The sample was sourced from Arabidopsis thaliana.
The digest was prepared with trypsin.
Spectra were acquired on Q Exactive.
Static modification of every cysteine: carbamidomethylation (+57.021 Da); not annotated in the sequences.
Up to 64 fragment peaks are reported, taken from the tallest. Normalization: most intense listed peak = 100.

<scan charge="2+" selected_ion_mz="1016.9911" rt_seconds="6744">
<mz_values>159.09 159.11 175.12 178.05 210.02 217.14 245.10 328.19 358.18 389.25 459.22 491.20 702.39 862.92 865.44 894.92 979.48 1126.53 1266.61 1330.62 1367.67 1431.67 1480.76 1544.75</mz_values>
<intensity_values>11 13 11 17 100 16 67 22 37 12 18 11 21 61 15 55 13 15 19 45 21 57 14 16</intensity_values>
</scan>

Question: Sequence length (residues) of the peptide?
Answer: Its length is 17 residues.

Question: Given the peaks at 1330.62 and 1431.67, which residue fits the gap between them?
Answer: The observed gap, 101.05, agrees with the residue mass of threonine (T), 101.05.

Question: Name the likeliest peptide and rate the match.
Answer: MLPM[Oxidation]ITGFM[Oxidation]NYGQQTLR
How sure: 95%
Not ruled out: none

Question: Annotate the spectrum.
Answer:
- 175.12: y1
- 217.14: a2
- 245.10: int PM[Oxidation]
- 358.18: int LPM[Oxidation]
- 389.25: y3
- 459.22: int PM[Oxidation]IT
- 702.39: y6
- 862.92: y15-CH4SO^2+
- 894.92: y15^2+
- 1126.53: y9
- 1330.62: y11
- 1367.67: y12-CH4SO
- 1431.67: y12
- 1544.75: y13

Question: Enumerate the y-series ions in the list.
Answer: y1, y3, y6, y9, y11, y12, y13 and y15.

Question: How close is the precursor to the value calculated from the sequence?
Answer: By calculation the m/z is 1016.9863, which means an error of +4.7 ppm.